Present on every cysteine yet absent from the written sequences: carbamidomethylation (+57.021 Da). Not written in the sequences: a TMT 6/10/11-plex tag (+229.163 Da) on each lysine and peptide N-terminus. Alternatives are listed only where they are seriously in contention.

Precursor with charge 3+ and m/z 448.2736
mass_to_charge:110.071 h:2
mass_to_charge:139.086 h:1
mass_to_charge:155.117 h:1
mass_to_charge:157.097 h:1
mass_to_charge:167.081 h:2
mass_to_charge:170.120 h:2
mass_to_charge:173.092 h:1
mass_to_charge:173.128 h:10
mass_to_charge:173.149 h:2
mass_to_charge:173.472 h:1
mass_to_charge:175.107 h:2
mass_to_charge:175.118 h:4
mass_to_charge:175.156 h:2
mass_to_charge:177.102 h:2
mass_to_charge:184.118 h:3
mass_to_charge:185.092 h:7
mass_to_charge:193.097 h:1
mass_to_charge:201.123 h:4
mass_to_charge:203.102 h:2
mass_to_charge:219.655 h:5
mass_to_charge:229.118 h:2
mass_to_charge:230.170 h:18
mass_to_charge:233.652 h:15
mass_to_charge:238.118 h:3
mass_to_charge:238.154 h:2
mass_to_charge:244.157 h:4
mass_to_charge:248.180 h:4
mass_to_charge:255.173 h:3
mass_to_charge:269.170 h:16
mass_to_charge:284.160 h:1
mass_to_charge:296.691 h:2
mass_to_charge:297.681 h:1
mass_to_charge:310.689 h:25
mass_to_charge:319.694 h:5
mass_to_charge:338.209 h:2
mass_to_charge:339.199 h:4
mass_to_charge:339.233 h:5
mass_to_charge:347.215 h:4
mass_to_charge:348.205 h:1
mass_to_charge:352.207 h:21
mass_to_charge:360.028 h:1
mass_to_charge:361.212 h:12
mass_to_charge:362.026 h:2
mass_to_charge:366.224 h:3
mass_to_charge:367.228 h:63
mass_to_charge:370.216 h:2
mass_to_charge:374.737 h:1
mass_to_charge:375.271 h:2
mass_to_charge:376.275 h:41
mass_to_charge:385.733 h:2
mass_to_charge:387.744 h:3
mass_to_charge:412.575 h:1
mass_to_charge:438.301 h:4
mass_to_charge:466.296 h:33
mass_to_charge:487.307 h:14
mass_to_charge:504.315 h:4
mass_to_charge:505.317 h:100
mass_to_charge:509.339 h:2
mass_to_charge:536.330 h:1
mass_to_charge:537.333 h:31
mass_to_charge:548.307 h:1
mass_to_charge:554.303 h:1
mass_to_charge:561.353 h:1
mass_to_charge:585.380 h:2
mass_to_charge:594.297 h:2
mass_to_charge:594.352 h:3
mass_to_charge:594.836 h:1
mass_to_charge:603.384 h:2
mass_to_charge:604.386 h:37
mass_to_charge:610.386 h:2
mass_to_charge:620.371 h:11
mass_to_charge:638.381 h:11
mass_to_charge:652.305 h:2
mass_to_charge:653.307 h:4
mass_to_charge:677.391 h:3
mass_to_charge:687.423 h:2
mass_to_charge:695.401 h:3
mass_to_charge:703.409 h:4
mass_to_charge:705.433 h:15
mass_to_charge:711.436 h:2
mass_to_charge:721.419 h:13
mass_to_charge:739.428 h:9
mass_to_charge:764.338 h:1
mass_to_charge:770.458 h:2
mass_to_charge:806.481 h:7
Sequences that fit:
* HVATTVEK, firm, 99%
Formula: C54[13C]8H105N13[15N]2O17; Theoretical neutral mass: 1341.8022 Da; Precursor error: -2.4 ppm; Intensity explained: 81%; Protein: Zn(2)-C6 fungal-type domain-containing protein (CTHT_0031690, G0S4N9); Residues: 96-103; Taxon: Chaetomium thermophilum; Precursor neutral mass: 1341.799 Da
Peak annotations: 376.28 is y1 | 505.32 is y2 | 604.39 is y3 | 705.43 is y4 | 806.48 is y5 | 367.23 is b1 | 184.12 is b1++ | 466.30 is b2 | 233.65 is b2++ | 537.33 is b3 | 269.17 is b3++ | 638.38 is b4 | 319.69 is b4++ | 739.43 is b5 | 370.22 is b5++ | 487.31 is y2-H2O | 244.16 is y2-H2O++ | 687.42 is y4-H2O | 620.37 is b4-H2O | 310.69 is b4-H2O++ | 721.42 is b5-H2O | 361.21 is b5-H2O++ | 339.23 is a1 | 438.30 is a2 | 509.34 is a3 | 610.39 is a4 | 711.44 is a5 | 173.09 is int(AT) | 173.13 is int(TV-CO) | 175.11 is int(TT-CO) | 185.09 is int(TT-H2O) | 201.12 is int(TV) | 203.10 is int(TT) | 229.12 is int(VE) | 110.07 is imm. H | 230.17 is cleaved tag

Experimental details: In terms of species, the sample is from Thermochaetoides thermophila. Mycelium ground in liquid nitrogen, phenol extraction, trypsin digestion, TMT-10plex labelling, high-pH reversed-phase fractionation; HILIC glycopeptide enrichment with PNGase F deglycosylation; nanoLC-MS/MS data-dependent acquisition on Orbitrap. Recorded for this sample: strain: CGMCC 3.17990; material: mycelium; medium: CCM medium; time: 3 days growth; temperature: 30, 50 and 55 °C mixed in one TMT set; fraction: 2. The peptides result from digestion with trypsin. Acquisition details: instrument Q Exactive Plus, fragmentation HCD.